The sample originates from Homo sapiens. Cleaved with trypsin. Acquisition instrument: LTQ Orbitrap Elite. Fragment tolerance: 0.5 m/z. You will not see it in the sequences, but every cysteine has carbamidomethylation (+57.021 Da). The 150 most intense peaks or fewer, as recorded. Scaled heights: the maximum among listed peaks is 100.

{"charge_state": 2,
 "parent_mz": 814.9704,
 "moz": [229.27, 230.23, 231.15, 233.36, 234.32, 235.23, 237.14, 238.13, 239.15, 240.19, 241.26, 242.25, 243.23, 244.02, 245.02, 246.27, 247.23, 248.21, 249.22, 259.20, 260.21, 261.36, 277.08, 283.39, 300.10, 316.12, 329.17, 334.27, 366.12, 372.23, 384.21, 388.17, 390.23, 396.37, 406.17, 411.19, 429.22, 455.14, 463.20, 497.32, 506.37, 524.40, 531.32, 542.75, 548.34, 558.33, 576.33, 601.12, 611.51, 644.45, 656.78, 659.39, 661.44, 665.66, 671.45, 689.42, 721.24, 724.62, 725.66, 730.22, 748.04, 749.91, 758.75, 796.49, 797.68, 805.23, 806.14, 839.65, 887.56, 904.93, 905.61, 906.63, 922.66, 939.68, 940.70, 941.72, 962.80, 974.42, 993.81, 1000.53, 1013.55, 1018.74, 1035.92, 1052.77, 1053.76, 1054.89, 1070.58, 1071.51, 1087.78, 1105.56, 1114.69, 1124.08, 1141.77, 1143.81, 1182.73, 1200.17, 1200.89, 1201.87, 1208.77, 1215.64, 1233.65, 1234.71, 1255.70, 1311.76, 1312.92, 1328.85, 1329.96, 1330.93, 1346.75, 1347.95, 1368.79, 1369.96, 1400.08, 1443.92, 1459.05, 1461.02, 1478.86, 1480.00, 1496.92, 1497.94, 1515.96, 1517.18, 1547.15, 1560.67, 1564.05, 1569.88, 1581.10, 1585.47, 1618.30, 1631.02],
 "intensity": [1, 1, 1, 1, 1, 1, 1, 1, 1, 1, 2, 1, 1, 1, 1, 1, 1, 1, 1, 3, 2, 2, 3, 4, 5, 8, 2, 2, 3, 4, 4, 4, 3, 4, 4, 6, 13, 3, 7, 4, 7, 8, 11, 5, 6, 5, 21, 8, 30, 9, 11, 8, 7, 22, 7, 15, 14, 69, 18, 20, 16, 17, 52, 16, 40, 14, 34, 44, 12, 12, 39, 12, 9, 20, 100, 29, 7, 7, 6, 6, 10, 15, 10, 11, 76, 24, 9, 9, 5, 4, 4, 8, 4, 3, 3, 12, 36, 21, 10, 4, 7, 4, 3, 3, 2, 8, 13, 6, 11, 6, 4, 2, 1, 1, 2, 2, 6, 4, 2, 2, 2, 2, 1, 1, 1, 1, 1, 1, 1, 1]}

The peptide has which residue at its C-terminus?
Lysine, i.e. K.

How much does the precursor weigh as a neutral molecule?
It comes to 1627.926 Da, via (m/z − 1.00728) × 2.

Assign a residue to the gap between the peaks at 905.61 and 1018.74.
The two peaks differ by 113.13; this matches leucine or isoleucine (L/I), residue mass 113.08.

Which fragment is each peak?
y2+ at 283.39; y3+ at 396.37; y4+ at 524.40; y5+ at 611.51; y6+ at 724.62; y7+ at 839.65; y8+ at 940.70; y9+ at 1053.76; y10+ at 1200.89; y10++ at 601.12; y11+ at 1329.96; y11++ at 665.66; y12++ at 730.22; y13+ at 1515.96; y13++ at 758.75; b3+ at 300.10; b4+ at 429.22; b5+ at 576.33; b6+ at 689.42; b8+ at 905.61; b9+ at 1018.74; b10+ at 1105.56; b11+ at 1233.65; b12+ at 1346.75; b13+ at 1478.86; y8-H2O+ at 922.66; y10-H2O+ at 1182.73; y12-H2O++ at 721.24; y13-H2O+ at 1497.94; b4-H2O+ at 411.19; b5-H2O+ at 558.33; b6-H2O+ at 671.45; b8-H2O+ at 887.56; b9-H2O+ at 1000.53; b11-H2O+ at 1215.64; b12-H2O+ at 1328.85; b13-H2O+ at 1461.02; a5+ at 548.34; a6+ at 661.44; precursor-H2O++ at 806.14; y6+ M+1 at 725.66; b8+ M+1 at 906.63; y8+ M+1 at 941.72; y9+ M+1 at 1054.89; y10+ M+1 at 1201.87; b11+ M+1 at 1234.71; y11+ M+1 at 1330.93; b13+ M+1 at 1480.00

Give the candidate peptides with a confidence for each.
  IGEEFLTDLSQLK(+4)K(+4) | 99%

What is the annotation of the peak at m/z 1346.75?
Identity of m/z 1346.75: b12+ - the first 12 residues (IGEEFLTDLSQL), charge 1+.

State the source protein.
Glycogen phosphorylase, brain form (PYGB, P11216), residues 508 to 521.